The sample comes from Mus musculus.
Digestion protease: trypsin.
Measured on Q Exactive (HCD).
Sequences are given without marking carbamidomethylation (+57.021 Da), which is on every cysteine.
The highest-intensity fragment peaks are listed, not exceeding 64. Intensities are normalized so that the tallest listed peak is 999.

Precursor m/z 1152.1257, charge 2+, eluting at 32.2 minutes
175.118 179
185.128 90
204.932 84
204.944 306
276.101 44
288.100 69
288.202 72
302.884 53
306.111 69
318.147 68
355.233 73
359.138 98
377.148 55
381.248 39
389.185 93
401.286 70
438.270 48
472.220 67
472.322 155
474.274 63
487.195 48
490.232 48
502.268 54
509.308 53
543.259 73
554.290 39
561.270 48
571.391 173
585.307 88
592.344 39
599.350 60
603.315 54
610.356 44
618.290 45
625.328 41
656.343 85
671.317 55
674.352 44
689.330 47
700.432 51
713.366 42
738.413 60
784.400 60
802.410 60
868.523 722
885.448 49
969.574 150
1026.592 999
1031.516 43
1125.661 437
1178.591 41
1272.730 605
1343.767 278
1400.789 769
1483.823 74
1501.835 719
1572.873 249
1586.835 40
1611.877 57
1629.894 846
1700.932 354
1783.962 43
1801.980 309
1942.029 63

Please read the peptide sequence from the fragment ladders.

Charge 2+ and m/z 1152.1257 put the neutral mass of the precursor at 2302.237 Da.

We read the y series from the C-terminus, starting from water plus a proton (19.018):
y1 175.118: +156.100 = R
y2 288.202: +113.084 = L/I
y3 401.286: +113.084 = L/I
y4 472.322: +71.036 = A
y5 571.391: +99.069 = V
y6 700.432: +129.041 = E
y8 868.523: +168.091 = maybe A + P; order not shown
y9 969.574: +101.051 = T
y10 1026.592: +57.018 = G
y11 1125.661: +99.069 = V
y12 1272.730: +147.069 = F
y13 1343.767: +71.037 = A
y14 1400.789: +57.022 = G
y15 1501.835: +101.046 = T
y16 1572.873: +71.038 = A
y17 1629.894: +57.021 = G
y18 1700.932: +71.038 = A
y19 1801.980: +101.048 = T
Between the last y ion and the whole peptide (MH+): 501.26 = a gap that this step does not resolve

From the N-terminus, the b series, with one proton (1.007) as its origin:
b2 185.128: +184.121 = maybe A + L/I; order not shown
b4 355.233: +170.105 = maybe A + V, or G + L/I; order not shown
b5 502.268: +147.035 = M(+15.99)
b6 603.315: +101.047 = T
b7 674.352: +71.037 = A
b ion 802.410: +128.058 = maybe Q, or A + G; order not shown
b ion 1031.516: +229.106 = maybe Q + T; order not shown
b ion 1178.591: +147.075 = F

So far the sequence reads <gap 184.121><gap 170.105>M(+15.99)TAGATGAFVGT<gap 168.091>EVALLR, with masses in place of the unread parts. L is written for L/I.

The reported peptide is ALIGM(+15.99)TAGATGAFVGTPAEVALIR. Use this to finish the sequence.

The gap of 184.121 is AL, calculated 184.121.
The gap of 170.105 is IG, calculated 170.106.
The gap of 168.091 is PA, calculated 168.090.
Total: 2302.236 Da calculated, 2302.237 Da from the precursor.

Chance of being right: 0.99
Interpreted peaks:
- 175.118: y_1
- 288.202: y_2
- 401.286: y_3
- 472.322: y_4
- 571.391: y_5
- 700.432: y_6
- 868.523: y_8
- 969.574: y_9
- 1026.592: y_10
- 1125.661: y_11
- 1272.730: y_12
- 1343.767: y_13
- 1400.789: y_14
- 1501.835: y_15
- 1572.873: y_16
- 1629.894: y_17
- 1700.932: y_18
- 1801.980: y_19
- 185.128: b_2
- 355.233: b_4
- 502.268: b_5
- 603.315: b_6
- 674.352: b_7
- 802.410: b_9
- 1031.516: b_12
- 1178.591: b_13
- 1483.823: y_15-H2O
- 1611.877: y_17-H2O
- 1783.962: y_19-H2O
- 1942.029: y_21-CH4SO
- 438.270: b_5-CH4SO
- 585.307: b_6-H2O
- 610.356: b_7-CH4SO
- 656.343: b_7-H2O
- 713.366: b_8-H2O
- 738.413: b_9-CH4SO
- 784.400: b_9-H2O
- 885.448: b_10-H2O
- 474.274: a_5
- 288.100: internal GM(+15.99)T-H2O
- 306.111: internal GM(+15.99)T
- 318.147: internal IGM(+15.99)
- 377.148: internal GM(+15.99)TA